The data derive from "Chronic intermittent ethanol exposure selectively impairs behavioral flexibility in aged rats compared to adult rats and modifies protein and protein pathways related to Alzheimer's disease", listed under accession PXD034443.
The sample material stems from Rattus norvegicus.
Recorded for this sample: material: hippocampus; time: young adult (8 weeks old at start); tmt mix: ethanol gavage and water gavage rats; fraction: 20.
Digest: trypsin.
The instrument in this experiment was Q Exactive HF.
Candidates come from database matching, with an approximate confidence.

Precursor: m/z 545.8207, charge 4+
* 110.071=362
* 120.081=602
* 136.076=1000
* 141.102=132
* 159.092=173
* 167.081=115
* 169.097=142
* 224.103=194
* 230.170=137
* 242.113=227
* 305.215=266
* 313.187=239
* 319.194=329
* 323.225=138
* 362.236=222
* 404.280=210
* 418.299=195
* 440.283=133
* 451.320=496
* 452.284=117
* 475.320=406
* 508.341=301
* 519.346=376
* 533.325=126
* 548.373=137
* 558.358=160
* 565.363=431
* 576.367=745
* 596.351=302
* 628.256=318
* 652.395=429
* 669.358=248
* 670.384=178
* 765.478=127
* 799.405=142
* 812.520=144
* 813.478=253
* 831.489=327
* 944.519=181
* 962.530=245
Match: [+304.2071]-GLTPTGMLPSGVLSGGK[+304.2071], probability 99%
Modified residues: a TMTpro tag on the N-terminus and a TMTpro tag on K17
Calculated mass: 2179.2532 Da
Error: +0.2 ppm
Intensity explained: 48%
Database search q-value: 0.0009
Stretches of unproven order: P4-G6, L8-V12
Fragment ions:
224.103 internal-PSG-H2O
242.113 internal-PSG
305.215 intact tag
362.236 b1
451.320 y1
452.284 y7-H2O++
475.320 b2
508.341 y2
548.373 a3
558.358 b3-H2O
565.363 y3
576.367 b3
652.395 y4
765.478 y5
813.478 b6-H2O
831.489 b6
944.519 b7-H2O
962.530 b7